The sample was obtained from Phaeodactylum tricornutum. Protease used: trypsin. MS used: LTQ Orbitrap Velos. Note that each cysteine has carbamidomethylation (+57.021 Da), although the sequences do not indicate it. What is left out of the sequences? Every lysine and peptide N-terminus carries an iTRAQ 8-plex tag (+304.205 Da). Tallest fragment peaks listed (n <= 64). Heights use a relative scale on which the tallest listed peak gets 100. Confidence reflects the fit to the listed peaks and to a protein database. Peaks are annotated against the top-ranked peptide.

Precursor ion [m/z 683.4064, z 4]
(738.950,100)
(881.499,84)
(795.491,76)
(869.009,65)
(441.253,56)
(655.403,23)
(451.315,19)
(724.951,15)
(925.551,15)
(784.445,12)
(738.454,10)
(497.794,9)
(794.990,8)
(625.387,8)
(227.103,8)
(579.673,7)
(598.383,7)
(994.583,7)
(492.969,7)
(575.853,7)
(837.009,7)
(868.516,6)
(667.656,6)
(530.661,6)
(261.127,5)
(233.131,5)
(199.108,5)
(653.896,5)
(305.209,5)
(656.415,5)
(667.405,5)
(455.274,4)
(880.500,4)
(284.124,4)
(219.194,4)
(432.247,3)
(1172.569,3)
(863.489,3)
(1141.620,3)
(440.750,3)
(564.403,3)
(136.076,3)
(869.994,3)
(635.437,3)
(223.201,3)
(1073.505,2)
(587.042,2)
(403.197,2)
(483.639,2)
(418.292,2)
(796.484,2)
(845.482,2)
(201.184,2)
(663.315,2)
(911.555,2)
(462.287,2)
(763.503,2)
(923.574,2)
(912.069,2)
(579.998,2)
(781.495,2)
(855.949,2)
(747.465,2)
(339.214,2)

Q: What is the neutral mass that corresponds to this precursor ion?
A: M = (m/z − 1.00728) × 4 = 2729.596 Da.

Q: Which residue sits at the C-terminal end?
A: Residue: lysine (K).

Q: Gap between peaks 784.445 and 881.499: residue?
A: The two peaks differ by 97.054; this matches proline (P), residue mass 97.053.

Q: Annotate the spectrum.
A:
y1: 451.315
y2: 598.383
y3: 655.403
y4: 784.445
y5: 881.499
y5++: 441.253
y6: 994.583
y6++: 497.794
y7: 1141.620
b3: 923.574
b3++: 462.287
b5++: 575.853
b6++: 625.387
b7++: 653.896
b9++: 738.950
b10++: 795.491
b11++: 869.009
b12++: 925.551
y5-H2O: 863.489
y5-H2O++: 432.247
parent-CH4SO++++: 667.405
int PE-CO: 199.108
int PE: 227.103
int LM[+15.9949]-CO: 233.131
int LM[+15.9949]: 261.127
int PEG: 284.124
tag ion: 305.209
parent-CH4SO++++ 13C: 667.656

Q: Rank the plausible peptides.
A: KADLNVGGILM[+15.9949]LPEGFK
Confidence: firm

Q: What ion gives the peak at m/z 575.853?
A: The ion at m/z 575.853 is b5++, corresponding to the first 5 residues (KADLN), charge 2+.